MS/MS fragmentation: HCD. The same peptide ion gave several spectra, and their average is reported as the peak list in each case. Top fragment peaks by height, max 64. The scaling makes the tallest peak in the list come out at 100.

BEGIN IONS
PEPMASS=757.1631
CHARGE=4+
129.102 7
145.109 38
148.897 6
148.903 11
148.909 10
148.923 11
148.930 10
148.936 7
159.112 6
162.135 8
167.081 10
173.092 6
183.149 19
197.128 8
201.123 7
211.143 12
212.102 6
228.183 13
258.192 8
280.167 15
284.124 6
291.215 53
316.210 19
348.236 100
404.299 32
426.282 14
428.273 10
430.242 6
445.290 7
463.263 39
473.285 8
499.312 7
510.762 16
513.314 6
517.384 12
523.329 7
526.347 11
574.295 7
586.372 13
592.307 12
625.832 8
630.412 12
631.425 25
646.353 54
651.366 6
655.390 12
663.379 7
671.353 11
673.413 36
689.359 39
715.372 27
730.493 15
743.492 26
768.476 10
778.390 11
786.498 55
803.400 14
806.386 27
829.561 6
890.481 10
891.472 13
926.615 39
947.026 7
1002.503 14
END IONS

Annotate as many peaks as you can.
y1+: 291.22
y2+: 404.30
y3+: 517.38
y4+: 631.43
y5+: 730.49
y6+: 829.56
y7+: 926.62
y14++: 890.48
y15++: 947.03
b1+: 258.19
b5+: 646.35
b6+: 806.39
b3-H2O+: 426.28
b4-H2O+: 513.31
b8-H2O+: 1002.50
a6+: 778.39
int. PVVNI: 523.33
tag ion: 145.11

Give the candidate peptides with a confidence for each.
[iTRAQ4plex]-IVSSDC[Carbamidomethyl]ITILNDMEINHPVVNILK[iTRAQ4plex]
P(correct): 0.99

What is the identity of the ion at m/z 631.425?
The ion at m/z 631.425 is y4+, corresponding to the last 4 residues (NILK), charge 1+.

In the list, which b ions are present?
b1, b5 and b6.